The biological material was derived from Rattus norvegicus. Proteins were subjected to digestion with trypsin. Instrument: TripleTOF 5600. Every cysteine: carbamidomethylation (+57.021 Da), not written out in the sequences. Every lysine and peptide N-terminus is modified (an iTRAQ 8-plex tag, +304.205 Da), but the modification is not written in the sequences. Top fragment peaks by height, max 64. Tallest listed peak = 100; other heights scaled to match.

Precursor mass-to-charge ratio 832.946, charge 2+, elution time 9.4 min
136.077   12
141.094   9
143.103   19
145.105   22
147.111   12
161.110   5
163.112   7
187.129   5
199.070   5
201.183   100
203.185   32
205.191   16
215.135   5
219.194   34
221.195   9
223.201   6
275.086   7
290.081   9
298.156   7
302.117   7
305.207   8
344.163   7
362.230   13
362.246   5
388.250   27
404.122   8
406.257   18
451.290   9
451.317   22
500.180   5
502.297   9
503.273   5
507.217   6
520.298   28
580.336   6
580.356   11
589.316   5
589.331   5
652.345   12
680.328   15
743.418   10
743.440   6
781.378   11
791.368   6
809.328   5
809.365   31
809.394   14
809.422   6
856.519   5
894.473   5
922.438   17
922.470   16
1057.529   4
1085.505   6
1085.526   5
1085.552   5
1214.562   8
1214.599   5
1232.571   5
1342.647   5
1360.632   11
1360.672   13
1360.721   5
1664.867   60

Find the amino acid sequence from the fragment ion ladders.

Precursor: m/z 832.946; charge: 2+; neutral mass: 1663.877 Da.

In the y series, reading runs from the C-terminus and begins at water plus a proton (19.018):
y1 451.317: +432.299 = K(+304.21)
y2 580.356: +129.039 = E
y3 743.418: +163.062 = Y
y4 856.519: +113.101 = L/I
From the last y ion to the intact peptide (MH+): 808.37 = an unresolved gap

The b-ion series, read from the N-terminus, with a start of 1.007 (one proton):
b1 406.257: +405.250 = T with the terminal +304.21
b2 520.298: +114.041 = N
b3 680.328: +160.030 = C(+57.02)
b4 809.365: +129.037 = E
b6 1085.526: +276.161 = possibly L/I + Y (order not shown)
b7 1214.562: +129.036 = E
Taking water and the last b ion from MH+ leaves 432.31 = K(+304.21)

Match: TNCELYEK, calculated mass 1663.870 Da. Caveat: nothing in these steps tells L from I.

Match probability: 99%
Matched peaks: y1+ (451.317), y2+ (580.356), y3+ (743.418), y4+ (856.519), b1+ (406.257), b2+ (520.298), b3+ (680.328), b4+ (809.365), b5+ (922.470), b6+ (1085.526), b7+ (1214.562), b2-H2O+ (502.297), b2-NH3+ (503.273), b4-H2O+ (791.368), a3+ (652.345), a4+ (781.378), prec+ (1664.867), int(NCE) (404.122), immonium Y (136.077)